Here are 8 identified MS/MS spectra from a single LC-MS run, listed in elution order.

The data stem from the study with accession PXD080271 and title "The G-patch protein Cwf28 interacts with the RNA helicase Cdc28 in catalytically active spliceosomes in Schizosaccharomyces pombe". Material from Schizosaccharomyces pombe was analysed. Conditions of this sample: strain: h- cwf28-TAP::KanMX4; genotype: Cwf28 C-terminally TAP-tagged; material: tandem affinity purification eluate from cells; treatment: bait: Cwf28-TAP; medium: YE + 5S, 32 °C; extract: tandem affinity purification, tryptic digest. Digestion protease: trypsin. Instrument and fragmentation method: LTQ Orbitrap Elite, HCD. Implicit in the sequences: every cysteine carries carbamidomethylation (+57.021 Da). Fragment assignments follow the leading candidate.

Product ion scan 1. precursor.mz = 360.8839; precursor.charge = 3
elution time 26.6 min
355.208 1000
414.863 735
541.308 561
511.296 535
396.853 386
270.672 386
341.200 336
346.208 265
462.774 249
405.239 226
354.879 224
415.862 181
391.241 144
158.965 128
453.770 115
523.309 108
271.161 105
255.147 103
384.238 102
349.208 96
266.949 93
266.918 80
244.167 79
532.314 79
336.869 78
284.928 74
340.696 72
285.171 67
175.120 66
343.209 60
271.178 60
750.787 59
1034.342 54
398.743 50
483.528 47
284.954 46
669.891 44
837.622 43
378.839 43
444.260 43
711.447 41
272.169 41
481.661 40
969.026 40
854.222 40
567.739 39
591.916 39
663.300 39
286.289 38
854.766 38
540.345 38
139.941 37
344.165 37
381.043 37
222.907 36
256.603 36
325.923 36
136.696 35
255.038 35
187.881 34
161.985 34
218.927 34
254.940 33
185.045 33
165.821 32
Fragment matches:
* 175.120 = y1
* 272.169 = y2
* 343.209 = y3
* 444.260 = y4
* 541.308 = y5
* 271.161 = y5++
* 349.208 = y6++
* 398.743 = y7++
* 462.774 = y8++
* 285.171 = b2
* 384.238 = b3
* 540.345 = b4
* 270.672 = b4++
* 405.239 = b7++
* 453.770 = b8++
* 255.147 = y2-NH3
* 340.696 = y6-NH3++
* 523.309 = b4-NH3
* 354.879 = p-H2O+++
* 355.208 = p-NH3+++
Top candidate: RQVRPTAPR (firm)
Molecular formula: C45H81N19O12
Cleavages seen: 8 of 8
Organism: Schizosaccharomyces pombe
Measured neutral mass: 1079.630 Da
Order not shown by the fragments: none

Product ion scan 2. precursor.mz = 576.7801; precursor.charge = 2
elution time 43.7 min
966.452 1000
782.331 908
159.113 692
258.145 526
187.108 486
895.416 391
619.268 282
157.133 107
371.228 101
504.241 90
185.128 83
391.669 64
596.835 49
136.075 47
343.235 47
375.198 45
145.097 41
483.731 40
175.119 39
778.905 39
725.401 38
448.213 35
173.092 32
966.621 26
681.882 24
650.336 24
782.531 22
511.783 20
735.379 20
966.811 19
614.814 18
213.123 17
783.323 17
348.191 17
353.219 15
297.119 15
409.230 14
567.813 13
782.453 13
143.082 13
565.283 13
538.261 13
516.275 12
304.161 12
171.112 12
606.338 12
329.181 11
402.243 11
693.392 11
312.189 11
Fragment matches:
* 175.119 = y1
* 304.161 = y2
* 375.198 = y3
* 504.241 = y4
* 619.268 = y5
* 782.331 = y6
* 391.669 = y6++
* 895.416 = y7
* 448.213 = y7++
* 966.452 = y8
* 483.731 = y8++
* 187.108 = b2
* 258.145 = b3
* 371.228 = b4
* 353.219 = b4-H2O
* 159.113 = a2
* 343.235 = a4
* 157.133 = int(AL-CO)
* 171.112 = int(VA)
* 185.128 = int(AL)
* 348.191 = int(ALY)
* 136.075 = imm(Y)
Top candidate: SVALYDEAER (firm)
Molecular formula: C49H77N13O19
Cleavages seen: 8 of 9
Organism: Schizosaccharomyces pombe
Measured neutral mass: 1151.546 Da
Order not shown by the fragments: S1-V2

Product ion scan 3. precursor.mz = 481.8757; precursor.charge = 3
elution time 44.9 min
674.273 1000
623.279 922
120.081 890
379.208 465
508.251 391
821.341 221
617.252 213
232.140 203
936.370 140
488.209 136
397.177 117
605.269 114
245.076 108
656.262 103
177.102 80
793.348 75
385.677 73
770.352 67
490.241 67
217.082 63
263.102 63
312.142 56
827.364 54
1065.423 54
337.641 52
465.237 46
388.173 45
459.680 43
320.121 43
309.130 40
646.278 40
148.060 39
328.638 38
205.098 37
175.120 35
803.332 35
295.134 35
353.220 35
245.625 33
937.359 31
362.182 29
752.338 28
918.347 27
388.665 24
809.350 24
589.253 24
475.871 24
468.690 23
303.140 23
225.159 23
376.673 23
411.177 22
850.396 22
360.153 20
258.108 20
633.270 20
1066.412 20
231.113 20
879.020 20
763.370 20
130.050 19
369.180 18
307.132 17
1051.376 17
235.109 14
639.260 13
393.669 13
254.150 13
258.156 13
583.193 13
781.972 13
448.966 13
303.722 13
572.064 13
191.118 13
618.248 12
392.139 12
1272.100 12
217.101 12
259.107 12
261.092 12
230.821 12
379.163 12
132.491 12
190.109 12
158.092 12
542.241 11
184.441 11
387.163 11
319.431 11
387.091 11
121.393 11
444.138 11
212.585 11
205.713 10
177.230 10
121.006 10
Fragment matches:
* 175.120 = y1
* 232.140 = y2
* 379.208 = y3
* 190.109 = y3++
* 508.251 = y4
* 623.279 = y5
* 312.142 = y5++
* 770.352 = y6
* 385.677 = y6++
* 827.364 = y7
* 258.156 = b2
* 488.209 = b4
* 617.252 = b5
* 309.130 = b5++
* 674.273 = b6
* 337.641 = b6++
* 821.341 = b7
* 411.177 = b7++
* 936.370 = b8
* 468.690 = b8++
* 158.092 = y1-NH3
* 362.182 = y3-NH3
* 490.241 = y4-H2O
* 245.625 = y4-H2O++
* 605.269 = y5-H2O
* 303.140 = y5-H2O++
* 752.338 = y6-H2O
* 376.673 = y6-H2O++
* 809.350 = y7-H2O
* 656.262 = b6-H2O
* 328.638 = b6-H2O++
* 803.332 = b7-H2O
* 459.680 = b8-H2O++
* 589.253 = a5
* 646.278 = a6
* 793.348 = a7
* 475.871 = p-H2O+++
* 177.102 = int(GF-CO)
* 205.098 = int(GF)
* 217.082 = int(DE-CO)
* 235.109 = int(FD-CO)
* 245.076 = int(DE)
* 263.102 = int(FD)
* 320.121 = int(GFD)
* 387.163 = int(RDD)
* 120.081 = imm(F)
Top candidate: TRDDEGFDEFGR (firm)
Molecular formula: C60H86N18O24
Cleavages seen: 9 of 11
Organism: Schizosaccharomyces pombe
Measured neutral mass: 1442.605 Da
Order not shown by the fragments: T1-R2

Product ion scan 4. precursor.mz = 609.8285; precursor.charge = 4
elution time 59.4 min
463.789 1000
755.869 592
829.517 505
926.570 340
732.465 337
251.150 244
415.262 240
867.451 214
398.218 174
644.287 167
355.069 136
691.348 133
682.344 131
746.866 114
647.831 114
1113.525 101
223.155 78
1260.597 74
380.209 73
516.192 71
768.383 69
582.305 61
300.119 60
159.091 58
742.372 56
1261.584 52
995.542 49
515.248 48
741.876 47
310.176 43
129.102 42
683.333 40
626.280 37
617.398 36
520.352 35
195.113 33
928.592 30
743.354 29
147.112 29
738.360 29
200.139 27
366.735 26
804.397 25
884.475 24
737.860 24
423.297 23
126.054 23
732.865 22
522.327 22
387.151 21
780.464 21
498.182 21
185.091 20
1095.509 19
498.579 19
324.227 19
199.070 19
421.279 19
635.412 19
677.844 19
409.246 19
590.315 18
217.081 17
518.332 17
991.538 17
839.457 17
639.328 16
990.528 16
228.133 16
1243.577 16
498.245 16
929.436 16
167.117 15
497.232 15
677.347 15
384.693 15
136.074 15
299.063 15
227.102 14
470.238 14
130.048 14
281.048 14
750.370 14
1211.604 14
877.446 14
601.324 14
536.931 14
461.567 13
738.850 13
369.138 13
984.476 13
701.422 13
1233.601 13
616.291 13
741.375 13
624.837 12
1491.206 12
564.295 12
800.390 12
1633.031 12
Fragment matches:
* 147.112 = y1
* 310.176 = y2
* 409.246 = y3
* 522.327 = y4
* 635.412 = y5
* 732.465 = y6
* 366.735 = y6++
* 829.517 = y7
* 415.262 = y7++
* 926.570 = y8
* 463.789 = y8++
* 251.150 = b2
* 398.218 = b3
* 582.305 = b5
* 768.383 = b6
* 384.693 = b6++
* 867.451 = b7
* 995.542 = b8
* 590.315 = b10++
* 647.831 = b11++
* 691.348 = b12++
* 755.869 = b13++
* 804.397 = b14++
* 129.102 = y1-H2O
* 380.209 = b3-H2O
* 564.295 = b5-H2O
* 750.370 = b6-H2O
* 682.344 = b12-H2O++
* 746.866 = b13-H2O++
* 223.155 = a2
* 839.457 = a7
* 167.117 = int(PP-CO)
* 185.091 = int(PS)
* 195.113 = int(PP)
* 199.070 = int(SE-H2O)
* 217.081 = int(SE)
* 227.102 = int(EP)
* 300.119 = int(PSD)
* 324.227 = int(PLL)
* 387.151 = int(PSDS)
* 421.279 = int(PPLL)
* 423.297 = int(PLLV)
* 470.238 = int(PSWV)
* 516.192 = int(PSDSE)
* 518.332 = int(PPPLL)
* 520.352 = int(PPLLV)
* 617.398 = int(PPPLLV)
* 136.074 = imm(Y)
* 159.091 = imm(W)
Top candidate: HLFPSWVKPSDSEPPPLLVYK (firm)
Molecular formula: C118H174N26O30
Cleavages seen: 17 of 20
Organism: Schizosaccharomyces pombe
Measured neutral mass: 2435.285 Da
Order not shown by the fragments: H1-L2, P4-S5, P9-S10

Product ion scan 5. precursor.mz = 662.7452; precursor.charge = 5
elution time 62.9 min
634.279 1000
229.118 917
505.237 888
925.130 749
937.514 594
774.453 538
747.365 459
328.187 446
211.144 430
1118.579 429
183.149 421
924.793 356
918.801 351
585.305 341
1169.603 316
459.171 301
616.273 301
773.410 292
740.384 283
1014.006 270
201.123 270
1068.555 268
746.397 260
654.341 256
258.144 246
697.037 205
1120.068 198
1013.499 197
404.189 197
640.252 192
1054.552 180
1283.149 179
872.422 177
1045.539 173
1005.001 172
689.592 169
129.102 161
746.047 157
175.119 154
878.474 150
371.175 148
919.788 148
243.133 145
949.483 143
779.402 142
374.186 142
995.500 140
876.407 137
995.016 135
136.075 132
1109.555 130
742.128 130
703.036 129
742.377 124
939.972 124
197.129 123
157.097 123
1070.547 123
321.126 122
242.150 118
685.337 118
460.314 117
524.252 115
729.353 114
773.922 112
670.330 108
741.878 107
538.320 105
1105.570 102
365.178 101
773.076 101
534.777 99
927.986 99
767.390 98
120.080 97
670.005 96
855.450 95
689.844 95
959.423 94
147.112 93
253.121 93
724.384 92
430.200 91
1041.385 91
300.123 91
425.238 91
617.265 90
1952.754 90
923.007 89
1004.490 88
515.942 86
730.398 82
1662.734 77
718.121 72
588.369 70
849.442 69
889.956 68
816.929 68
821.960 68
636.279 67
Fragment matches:
* 175.119 = y1
* 404.189 = y3
* 505.237 = y4
* 253.121 = y4++
* 634.279 = y5
* 747.365 = y6
* 374.186 = y6++
* 876.407 = y7
* 924.793 = y23+++
* 229.118 = b2
* 328.187 = b3
* 425.238 = b4
* 538.320 = b5
* 616.273 = y5-H2O
* 729.353 = y6-H2O
* 365.178 = y6-H2O++
* 201.123 = a2
* 120.080 = imm(F)
* 136.075 = imm(Y)
* 925.130 = y23+++ iso1
Top candidate: LDVPLPFFALEHRPTHVISYTELETNDR (good)
Molecular formula: C151H229N39O45
Cleavages seen: 10 of 27
Organism: Schizosaccharomyces pombe
Measured neutral mass: 3308.690 Da
Order not shown by the fragments: L1-D2, P6-T21, N26-D27

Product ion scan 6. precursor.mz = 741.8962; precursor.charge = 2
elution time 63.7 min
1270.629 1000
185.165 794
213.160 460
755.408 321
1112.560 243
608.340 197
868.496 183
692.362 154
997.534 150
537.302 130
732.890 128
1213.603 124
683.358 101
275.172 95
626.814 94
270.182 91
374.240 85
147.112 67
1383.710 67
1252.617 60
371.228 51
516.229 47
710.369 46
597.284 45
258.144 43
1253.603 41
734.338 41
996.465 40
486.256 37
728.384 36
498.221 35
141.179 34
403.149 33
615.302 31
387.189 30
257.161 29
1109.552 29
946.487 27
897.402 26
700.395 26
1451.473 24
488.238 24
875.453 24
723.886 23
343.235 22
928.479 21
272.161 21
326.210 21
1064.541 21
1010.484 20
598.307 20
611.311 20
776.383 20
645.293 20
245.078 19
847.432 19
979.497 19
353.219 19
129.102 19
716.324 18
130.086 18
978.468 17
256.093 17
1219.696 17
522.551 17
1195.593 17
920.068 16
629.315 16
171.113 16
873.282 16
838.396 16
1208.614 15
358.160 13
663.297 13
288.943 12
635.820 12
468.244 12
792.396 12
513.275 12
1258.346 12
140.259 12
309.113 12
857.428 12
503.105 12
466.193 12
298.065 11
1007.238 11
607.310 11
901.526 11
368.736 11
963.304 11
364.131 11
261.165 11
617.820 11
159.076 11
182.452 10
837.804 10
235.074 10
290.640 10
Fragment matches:
* 147.112 = y1
* 275.172 = y2
* 374.240 = y3
* 537.302 = y4
* 608.340 = y5
* 755.408 = y6
* 868.496 = y7
* 997.534 = y8
* 1112.560 = y9
* 1213.603 = y10
* 607.310 = y10++
* 1270.629 = y11
* 635.820 = y11++
* 1383.710 = y12
* 692.362 = y12++
* 213.160 = b2
* 270.182 = b3
* 371.228 = b4
* 486.256 = b5
* 615.302 = b6
* 728.384 = b7
* 875.453 = b8
* 946.487 = b9
* 1109.552 = b10
* 1208.614 = b11
* 129.102 = y1-H2O
* 130.086 = y1-NH3
* 257.161 = y2-H2O
* 258.144 = y2-NH3
* 1195.593 = y10-H2O
* 598.307 = y10-H2O++
* 1252.617 = y11-H2O
* 1253.603 = y11-NH3
* 626.814 = y11-H2O++
* 683.358 = y12-H2O++
* 353.219 = b4-H2O
* 468.244 = b5-H2O
* 597.284 = b6-H2O
* 710.369 = b7-H2O
* 928.479 = b9-H2O
* 185.165 = a2
* 343.235 = a4
* 732.890 = p-H2O++
* 159.076 = int(GT)
* 171.113 = int(LG)
* 245.078 = int(DE)
* 272.161 = int(LGT)
* 358.160 = int(DEL)
* 387.189 = int(LGTD)
Top candidate: VLGTDELFAYVQK (firm)
Molecular formula: C69H107N15O21
Cleavages seen: 12 of 12
Organism: Schizosaccharomyces pombe
Measured neutral mass: 1481.778 Da
Order not shown by the fragments: none

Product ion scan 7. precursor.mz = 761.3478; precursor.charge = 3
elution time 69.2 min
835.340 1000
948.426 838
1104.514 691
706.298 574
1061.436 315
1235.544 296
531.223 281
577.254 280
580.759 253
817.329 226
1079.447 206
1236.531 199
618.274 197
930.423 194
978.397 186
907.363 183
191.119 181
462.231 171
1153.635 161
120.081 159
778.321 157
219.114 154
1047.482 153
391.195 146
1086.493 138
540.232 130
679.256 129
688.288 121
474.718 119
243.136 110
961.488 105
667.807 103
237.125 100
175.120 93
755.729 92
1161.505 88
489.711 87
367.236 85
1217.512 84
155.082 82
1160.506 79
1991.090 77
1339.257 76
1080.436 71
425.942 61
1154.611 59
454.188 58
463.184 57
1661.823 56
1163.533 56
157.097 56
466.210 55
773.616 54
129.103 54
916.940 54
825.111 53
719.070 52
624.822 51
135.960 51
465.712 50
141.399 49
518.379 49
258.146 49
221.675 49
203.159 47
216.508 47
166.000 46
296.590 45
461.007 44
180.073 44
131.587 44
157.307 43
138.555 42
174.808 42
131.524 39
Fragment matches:
* 175.120 = y1
* 391.195 = y3
* 462.231 = y4
* 577.254 = y5
* 706.298 = y6
* 835.340 = y7
* 948.426 = y8
* 474.718 = y8++
* 1047.482 = y9
* 1104.514 = y10
* 219.114 = b2
* 463.184 = b4
* 679.256 = b6
* 778.321 = b7
* 907.363 = b8
* 978.397 = b9
* 1079.447 = b10
* 1235.544 = b12
* 688.288 = y6-H2O
* 817.329 = y7-H2O
* 930.423 = y8-H2O
* 465.712 = y8-H2O++
* 466.210 = y8-NH3++
* 1086.493 = y10-H2O
* 1061.436 = b10-H2O
* 1160.506 = b11-H2O
* 1217.512 = b12-H2O
* 191.119 = a2
* 129.103 = int(VG-CO)
* 157.097 = int(VG)
* 243.136 = int(LE)
* 258.146 = int(TVG)
* 120.081 = imm(F)
* 1161.505 = b11-H2O iso1
Top candidate: FADETDVEATVGVLEEDATDR (firm)
Molecular formula: C95H148N24O41
Cleavages seen: 16 of 20
Organism: Schizosaccharomyces pombe
Measured neutral mass: 2281.022 Da
Order not shown by the fragments: F1-A2, D3-E4, T5-D6, T19-D20

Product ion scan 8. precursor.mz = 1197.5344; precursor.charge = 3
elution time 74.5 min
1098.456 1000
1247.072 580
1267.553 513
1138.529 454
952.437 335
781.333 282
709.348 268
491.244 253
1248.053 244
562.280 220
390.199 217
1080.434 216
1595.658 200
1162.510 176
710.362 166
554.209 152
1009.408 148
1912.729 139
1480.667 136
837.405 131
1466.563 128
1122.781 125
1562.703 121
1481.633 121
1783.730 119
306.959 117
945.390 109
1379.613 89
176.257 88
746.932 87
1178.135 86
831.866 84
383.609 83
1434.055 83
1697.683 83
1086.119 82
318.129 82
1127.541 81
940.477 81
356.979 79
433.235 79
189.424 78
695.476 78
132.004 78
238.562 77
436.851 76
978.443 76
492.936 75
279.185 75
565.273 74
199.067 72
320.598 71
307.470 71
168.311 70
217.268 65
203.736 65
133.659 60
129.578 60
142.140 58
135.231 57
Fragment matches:
* 390.199 = y3
* 491.244 = y4
* 562.280 = y5
* 709.348 = y6
* 837.405 = y7
* 952.437 = y8
* 1138.529 = y9
* 1267.553 = y10
* 1480.667 = y12
* 1247.072 = y22++
* 318.129 = b2
* 1098.456 = b10
* 1379.613 = b13
* 129.578 = y2-H2O++
* 1080.434 = b10-H2O
* 554.209 = int(PDPED)
Top candidate: WMPDPEDAGVPLAGLEESTDNVEWDQFATNEK (good)
Molecular formula: C157H228N38O57S
Cleavages seen: 12 of 31
Organism: Schizosaccharomyces pombe
Measured neutral mass: 3589.581 Da
Order not shown by the fragments: W1-M2, P3-V10, P11-A13, G14-D20, N21-V22, N30-K32